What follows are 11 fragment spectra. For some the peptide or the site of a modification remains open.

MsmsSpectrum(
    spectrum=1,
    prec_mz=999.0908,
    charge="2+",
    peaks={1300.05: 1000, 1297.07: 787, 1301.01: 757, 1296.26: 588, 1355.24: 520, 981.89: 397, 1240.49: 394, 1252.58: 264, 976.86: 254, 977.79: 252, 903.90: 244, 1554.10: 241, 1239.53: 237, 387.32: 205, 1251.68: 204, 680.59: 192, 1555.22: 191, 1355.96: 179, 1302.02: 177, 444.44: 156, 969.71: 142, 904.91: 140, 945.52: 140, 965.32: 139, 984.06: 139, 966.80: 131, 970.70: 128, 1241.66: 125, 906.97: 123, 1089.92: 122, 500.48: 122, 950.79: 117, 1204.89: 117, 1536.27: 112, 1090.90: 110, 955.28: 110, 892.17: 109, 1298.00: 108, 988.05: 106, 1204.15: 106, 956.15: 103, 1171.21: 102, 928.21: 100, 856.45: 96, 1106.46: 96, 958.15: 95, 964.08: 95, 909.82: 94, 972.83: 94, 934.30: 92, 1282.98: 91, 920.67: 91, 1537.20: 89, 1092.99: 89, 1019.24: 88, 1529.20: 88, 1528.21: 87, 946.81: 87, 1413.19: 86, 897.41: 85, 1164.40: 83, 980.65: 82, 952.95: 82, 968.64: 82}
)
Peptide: VGLTVDIPILGNFTIPLSK [90%]
Fragment ions:
y12	1300.05
y12 iso1	1301.01
y9	976.86
b15	1554.10
b7-H2O	680.59
b15 iso1	1555.22
y4	444.44
y10	1089.92
y12-NH3	1282.98
y14 iso1	1529.20
y14	1528.21
y13	1413.19

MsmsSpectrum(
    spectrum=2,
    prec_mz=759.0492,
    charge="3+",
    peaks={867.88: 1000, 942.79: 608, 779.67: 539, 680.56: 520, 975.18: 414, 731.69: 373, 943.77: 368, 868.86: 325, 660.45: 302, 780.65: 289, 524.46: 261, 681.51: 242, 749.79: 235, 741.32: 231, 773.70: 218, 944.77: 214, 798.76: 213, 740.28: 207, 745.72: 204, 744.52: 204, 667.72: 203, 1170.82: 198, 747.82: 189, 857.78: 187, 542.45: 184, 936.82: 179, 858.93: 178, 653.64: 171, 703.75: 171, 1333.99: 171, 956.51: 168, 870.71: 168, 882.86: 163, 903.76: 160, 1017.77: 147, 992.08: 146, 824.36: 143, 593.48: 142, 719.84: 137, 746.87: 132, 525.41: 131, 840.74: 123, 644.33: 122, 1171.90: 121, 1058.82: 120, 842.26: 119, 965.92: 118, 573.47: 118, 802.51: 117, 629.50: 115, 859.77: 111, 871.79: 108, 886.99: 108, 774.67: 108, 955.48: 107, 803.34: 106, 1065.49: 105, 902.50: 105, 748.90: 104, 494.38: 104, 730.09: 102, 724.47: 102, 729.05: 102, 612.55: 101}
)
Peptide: AANATISQLGQDYYVSVEAFK [90%]
Fragment ions:
y15^2	867.88
y8	942.79
y7	779.67
y6	680.56
y8 iso1	943.77
y7 iso1	780.65
b6-H2O	524.46
y6 iso1	681.51
b15^2	798.76
b13^2	667.72
b12	1170.82
b6	542.45
y12^2	703.75
b9	870.71
y14^2	824.36
y5	593.48
b12 iso1	1171.90
b16^2	842.26
b7	629.50
b9 iso1	871.79
b20^2	1065.49
y4	494.38
b7-NH3	612.55

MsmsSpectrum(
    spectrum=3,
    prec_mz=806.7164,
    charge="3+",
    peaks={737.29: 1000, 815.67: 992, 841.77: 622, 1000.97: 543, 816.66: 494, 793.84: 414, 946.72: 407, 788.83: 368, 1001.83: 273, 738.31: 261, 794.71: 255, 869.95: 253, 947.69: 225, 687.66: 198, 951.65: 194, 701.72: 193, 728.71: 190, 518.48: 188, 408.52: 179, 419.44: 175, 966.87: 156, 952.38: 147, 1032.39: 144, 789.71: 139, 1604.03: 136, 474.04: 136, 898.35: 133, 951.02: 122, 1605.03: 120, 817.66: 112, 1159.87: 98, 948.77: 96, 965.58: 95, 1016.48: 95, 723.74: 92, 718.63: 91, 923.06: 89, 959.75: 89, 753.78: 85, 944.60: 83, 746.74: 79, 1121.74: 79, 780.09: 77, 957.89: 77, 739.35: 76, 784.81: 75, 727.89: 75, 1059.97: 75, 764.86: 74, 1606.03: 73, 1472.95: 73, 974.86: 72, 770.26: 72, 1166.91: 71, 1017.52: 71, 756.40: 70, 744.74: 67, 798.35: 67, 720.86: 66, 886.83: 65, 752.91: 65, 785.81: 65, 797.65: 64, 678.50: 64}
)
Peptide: HYVGPFDQWQDVMPAEVPFR [99%]
Fragment ions:
b12^2	737.29
y7	815.67
y8	946.72
y8 iso1	947.69
b11^2	687.66
y4	518.48
y7^2	408.52
y3	419.44
b13	1604.03
y8^2	474.04
b16^2	951.02
b13 iso1	1605.03
y6	718.63
b8	944.60
y18^2	1059.97
b12	1472.95
b15^2	886.83
y7-H2O	797.65
b11-H2O^2	678.50

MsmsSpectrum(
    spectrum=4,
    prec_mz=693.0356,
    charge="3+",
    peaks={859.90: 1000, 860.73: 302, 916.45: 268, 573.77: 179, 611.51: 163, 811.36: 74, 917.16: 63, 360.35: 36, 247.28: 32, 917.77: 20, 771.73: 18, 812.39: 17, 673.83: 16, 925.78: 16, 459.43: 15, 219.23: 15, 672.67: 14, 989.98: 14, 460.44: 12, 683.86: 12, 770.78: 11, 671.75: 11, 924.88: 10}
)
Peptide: VFLPPAPGTEDWLWHLAK [60%] or something unlisted [40%]
Fragment ions:
y15^2	859.90
y16^2	916.45
y15^3	573.77
y14^2	811.36
b3	360.35
b2	247.28

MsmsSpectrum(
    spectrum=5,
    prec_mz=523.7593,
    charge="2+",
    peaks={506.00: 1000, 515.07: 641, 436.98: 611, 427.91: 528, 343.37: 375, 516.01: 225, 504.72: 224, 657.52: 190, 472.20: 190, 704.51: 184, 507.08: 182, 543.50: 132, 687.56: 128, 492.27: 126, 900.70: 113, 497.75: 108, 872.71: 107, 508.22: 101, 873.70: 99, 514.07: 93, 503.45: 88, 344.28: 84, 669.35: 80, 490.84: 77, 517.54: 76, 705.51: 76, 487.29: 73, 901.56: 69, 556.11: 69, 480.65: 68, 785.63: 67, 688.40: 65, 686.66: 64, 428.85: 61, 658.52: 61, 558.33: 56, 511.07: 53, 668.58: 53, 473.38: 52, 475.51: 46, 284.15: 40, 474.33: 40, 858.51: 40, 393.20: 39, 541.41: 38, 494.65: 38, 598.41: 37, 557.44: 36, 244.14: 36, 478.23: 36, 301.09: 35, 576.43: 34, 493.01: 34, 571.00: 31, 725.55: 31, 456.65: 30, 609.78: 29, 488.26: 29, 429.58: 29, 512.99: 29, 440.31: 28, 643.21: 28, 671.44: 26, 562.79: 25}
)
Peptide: SSSQNAEPVK [99%]
Fragment ions:
precursor-H2O^2	515.07
y8^2	436.98
y8-H2O^2	427.91
y3	343.37
y6	657.52
y4	472.20
b7	704.51
y5	543.50
b7-NH3	687.56
b9	900.70
y8	872.71
b7 iso1	705.51
b5-NH3	487.29
b9 iso1	901.56
y7	785.63
b7-NH3 iso1	688.40
y6 iso1	658.52
b6-NH3	558.33
y4 iso1	473.38
b6-H2O	557.44
b5-NH3 iso1	488.26

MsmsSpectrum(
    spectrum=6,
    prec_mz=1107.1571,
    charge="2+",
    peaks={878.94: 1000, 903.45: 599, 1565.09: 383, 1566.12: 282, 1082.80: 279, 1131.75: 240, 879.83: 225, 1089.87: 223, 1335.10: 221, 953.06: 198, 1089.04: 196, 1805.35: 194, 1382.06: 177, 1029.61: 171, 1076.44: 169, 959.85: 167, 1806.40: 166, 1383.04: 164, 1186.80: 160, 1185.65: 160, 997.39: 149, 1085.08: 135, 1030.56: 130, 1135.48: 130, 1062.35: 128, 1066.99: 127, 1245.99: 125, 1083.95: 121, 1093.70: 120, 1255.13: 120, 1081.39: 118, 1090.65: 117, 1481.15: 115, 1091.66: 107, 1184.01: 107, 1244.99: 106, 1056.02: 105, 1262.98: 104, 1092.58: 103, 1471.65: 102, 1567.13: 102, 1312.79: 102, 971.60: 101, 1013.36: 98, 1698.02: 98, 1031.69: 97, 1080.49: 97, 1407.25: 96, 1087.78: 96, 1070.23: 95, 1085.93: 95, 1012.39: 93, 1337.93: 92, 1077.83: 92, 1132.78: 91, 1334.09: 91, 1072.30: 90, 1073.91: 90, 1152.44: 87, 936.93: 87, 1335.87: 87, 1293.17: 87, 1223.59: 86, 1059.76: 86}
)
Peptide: LPVVPQVVHLTAPVALFGVEK [90%]
Fragment ions:
y17^2	903.45
b10	1082.80
y11	1131.75
y17	1805.35
y13	1382.06
y9	959.85
y17 iso1	1806.40
y13 iso1	1383.04
b10 iso1	1083.95
b12	1255.13
y14	1481.15
b11	1184.01
y12	1244.99
y11 iso1	1132.78

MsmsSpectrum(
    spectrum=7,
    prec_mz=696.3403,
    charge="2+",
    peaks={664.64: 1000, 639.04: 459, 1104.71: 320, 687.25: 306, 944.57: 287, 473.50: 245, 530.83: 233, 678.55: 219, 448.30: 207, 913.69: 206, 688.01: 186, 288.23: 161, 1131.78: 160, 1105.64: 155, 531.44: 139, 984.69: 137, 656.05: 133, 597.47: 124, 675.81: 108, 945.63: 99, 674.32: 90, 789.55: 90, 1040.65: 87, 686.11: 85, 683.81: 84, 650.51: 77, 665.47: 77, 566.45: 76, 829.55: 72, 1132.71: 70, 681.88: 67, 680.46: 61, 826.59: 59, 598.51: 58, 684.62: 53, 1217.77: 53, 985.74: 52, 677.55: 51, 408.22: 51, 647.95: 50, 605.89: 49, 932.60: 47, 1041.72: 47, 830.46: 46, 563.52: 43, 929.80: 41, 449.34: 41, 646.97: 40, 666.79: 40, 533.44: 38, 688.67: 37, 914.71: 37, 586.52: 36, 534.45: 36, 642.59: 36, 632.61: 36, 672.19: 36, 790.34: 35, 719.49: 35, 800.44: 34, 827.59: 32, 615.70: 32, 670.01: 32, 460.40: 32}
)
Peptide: M[Oxidation]IFASTQHGDLR [99%]
Fragment ions:
b10	1104.71
precursor-H2O^2	687.25
y8	913.69
y10	1131.78
b10 iso1	1105.64
y9	984.69
y5	597.47
b5	566.45
y10 iso1	1132.71
y7	826.59
y5 iso1	598.51
b11	1217.77
y9 iso1	985.74
b8	932.60
y7 iso1	827.59
y4	460.40

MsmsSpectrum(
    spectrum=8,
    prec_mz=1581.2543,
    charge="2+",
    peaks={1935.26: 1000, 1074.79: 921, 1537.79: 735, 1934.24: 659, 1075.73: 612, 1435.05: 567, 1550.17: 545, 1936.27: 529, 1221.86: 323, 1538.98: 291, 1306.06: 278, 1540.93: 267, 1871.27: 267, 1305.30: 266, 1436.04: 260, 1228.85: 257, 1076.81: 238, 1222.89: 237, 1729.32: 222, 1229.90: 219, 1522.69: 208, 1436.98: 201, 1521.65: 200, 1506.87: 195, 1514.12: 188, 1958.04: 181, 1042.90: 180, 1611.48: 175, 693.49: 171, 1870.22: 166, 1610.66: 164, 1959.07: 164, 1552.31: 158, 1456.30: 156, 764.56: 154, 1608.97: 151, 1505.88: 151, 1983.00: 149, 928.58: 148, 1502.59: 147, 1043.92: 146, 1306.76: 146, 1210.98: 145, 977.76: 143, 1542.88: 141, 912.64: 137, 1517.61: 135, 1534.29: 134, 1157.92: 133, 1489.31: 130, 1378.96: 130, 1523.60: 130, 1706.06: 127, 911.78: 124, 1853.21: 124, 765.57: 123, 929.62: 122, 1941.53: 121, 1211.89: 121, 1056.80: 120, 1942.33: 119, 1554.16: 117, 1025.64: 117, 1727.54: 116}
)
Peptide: EGPENIAAFIGEPLM[Oxidation]AAGGVM[Oxidation]PPPATYWDK [90%]
Fragment ions:
y9	1074.79
y18	1934.24
y9 iso1	1075.73
y13	1435.05
y10	1221.86
y13 iso1	1436.04
b12	1228.85
y10 iso1	1222.89
b12 iso1	1229.90
b10	1042.90
b7-H2O	693.49
b8-H2O	764.56
y14	1505.88
b10 iso1	1043.92
b12-H2O	1210.98
y8	977.76
b9-NH3	912.64
y16-H2O	1706.06
b9-H2O	911.78
y9-H2O	1056.80
b10-NH3	1025.64

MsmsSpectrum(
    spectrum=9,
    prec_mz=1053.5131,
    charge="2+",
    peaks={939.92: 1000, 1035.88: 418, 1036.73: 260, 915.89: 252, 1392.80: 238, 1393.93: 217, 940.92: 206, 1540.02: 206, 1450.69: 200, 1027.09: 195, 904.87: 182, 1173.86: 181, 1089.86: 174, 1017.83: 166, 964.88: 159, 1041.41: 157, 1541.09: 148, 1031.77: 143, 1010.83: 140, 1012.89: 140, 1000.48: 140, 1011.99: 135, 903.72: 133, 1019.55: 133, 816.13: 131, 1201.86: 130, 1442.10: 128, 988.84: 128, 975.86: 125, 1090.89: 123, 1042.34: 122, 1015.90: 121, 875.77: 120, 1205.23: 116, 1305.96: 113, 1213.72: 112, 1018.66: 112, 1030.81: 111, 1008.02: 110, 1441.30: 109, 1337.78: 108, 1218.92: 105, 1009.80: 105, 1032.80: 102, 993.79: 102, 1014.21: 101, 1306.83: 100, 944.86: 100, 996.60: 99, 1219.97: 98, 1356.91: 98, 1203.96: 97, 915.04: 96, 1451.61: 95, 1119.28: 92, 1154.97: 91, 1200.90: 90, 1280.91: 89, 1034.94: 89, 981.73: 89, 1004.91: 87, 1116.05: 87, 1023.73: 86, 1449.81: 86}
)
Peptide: LDPAGLFSSEWSDAILGGDR [90%]
Fragment ions:
y18^2	939.92
y13	1392.80
y13 iso1	1393.93
y14	1540.02
y10	1089.86
b10	1017.83
y14 iso1	1541.09
y9	903.72
y10 iso1	1090.89
y12	1305.96
b10 iso1	1018.66
y11	1218.92
y12 iso1	1306.83
y11 iso1	1219.97
b11	1203.96

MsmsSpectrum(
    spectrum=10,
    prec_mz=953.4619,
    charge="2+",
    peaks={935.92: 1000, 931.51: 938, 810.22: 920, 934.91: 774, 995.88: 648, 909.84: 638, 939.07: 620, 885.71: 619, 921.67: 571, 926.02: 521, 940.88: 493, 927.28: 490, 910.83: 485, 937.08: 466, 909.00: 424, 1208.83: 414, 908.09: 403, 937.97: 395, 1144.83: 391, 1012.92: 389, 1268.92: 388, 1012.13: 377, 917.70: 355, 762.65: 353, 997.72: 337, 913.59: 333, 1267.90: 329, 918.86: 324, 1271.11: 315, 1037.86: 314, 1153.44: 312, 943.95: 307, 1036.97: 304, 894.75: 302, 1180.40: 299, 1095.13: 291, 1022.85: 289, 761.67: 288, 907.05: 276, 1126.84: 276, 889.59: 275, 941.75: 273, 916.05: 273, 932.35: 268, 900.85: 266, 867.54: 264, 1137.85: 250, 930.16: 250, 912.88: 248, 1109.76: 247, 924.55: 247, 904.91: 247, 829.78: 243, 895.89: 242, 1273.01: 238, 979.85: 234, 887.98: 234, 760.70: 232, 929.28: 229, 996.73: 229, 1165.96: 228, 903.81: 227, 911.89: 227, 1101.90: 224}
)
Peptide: WTPEAIADLM[Oxidation]QSPQFR [90%]
Fragment ions:
y14^2	810.22
y7	909.84
y10	1208.83
b10	1144.83
y6	762.65
b9	997.72
y8	1022.85
y13^2	761.67
b10-H2O	1126.84
y9	1137.85
b11	1273.01

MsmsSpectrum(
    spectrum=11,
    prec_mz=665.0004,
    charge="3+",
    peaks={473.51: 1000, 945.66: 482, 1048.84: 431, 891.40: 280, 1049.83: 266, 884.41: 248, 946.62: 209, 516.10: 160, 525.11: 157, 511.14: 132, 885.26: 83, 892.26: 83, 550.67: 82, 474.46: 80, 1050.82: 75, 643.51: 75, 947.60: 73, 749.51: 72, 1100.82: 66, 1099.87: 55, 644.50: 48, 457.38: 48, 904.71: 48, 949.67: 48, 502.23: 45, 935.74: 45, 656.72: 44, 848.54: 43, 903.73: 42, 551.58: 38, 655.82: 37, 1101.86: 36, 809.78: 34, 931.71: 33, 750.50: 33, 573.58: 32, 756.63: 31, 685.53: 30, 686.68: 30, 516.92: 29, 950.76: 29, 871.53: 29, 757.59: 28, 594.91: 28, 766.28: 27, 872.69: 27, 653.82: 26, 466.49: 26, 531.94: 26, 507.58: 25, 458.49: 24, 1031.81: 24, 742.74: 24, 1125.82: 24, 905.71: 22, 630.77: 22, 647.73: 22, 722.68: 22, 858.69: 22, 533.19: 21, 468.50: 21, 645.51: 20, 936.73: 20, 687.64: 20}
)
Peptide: LIGNLVHDSVPVDNDEEK [90%]
Fragment ions:
y8^2	473.51
y8	945.66
b10	1048.84
b10 iso1	1049.83
y16^2	884.41
y8 iso1	946.62
b10-H2O^2	516.10
b10^2	525.11
y6	749.51
b9	949.67
y7	848.54
y6 iso1	750.50
b9 iso1	950.76

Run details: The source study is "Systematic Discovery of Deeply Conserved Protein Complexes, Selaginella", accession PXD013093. Species sampled: Selaginella moellendorffii. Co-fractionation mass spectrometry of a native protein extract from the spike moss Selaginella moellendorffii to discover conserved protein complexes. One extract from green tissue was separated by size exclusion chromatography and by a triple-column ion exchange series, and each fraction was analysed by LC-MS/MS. Proteolytic enzyme: trypsin. Which instrument? Orbitrap Fusion Lumos. Fragment masses are of low resolution, good to about 0.5 m/z.